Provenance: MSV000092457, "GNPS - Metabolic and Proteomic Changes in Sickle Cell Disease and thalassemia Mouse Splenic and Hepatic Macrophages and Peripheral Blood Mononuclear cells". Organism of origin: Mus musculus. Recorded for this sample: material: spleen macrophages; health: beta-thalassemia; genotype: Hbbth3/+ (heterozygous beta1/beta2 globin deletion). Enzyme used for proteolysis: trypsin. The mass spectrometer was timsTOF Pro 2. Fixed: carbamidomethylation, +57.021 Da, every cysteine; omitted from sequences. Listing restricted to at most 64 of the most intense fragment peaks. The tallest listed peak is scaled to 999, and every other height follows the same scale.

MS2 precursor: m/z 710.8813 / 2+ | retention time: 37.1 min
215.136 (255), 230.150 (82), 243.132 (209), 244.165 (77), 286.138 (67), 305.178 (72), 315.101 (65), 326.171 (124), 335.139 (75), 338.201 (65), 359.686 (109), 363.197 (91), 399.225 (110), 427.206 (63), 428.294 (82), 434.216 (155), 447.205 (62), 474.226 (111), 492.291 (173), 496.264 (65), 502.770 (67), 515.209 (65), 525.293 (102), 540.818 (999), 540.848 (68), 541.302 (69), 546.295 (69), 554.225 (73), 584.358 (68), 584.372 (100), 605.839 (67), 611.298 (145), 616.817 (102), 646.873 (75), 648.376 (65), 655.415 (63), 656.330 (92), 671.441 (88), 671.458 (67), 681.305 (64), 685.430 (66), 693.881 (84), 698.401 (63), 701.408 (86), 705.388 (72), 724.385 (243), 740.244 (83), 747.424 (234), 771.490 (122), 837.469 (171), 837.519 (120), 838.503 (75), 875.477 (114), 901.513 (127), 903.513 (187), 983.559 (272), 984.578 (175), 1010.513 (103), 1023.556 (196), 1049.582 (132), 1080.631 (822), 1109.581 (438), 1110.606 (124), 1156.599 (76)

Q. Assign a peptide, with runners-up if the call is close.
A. {"TPISFQSILEGTK": "99%"}

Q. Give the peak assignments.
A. y3+ (305.178), y4+ (434.216), y7+ (747.424), y8+ (875.477), y10+ (1109.581), b4+ (399.225), b5+ (546.295), y2-H2O+ (230.150), y9-H2O++ (502.770), b6-H2O+ (656.330), b11-NH3+ (1156.599)

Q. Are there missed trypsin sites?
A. No site was missed.

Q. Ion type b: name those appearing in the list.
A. b4 and b5.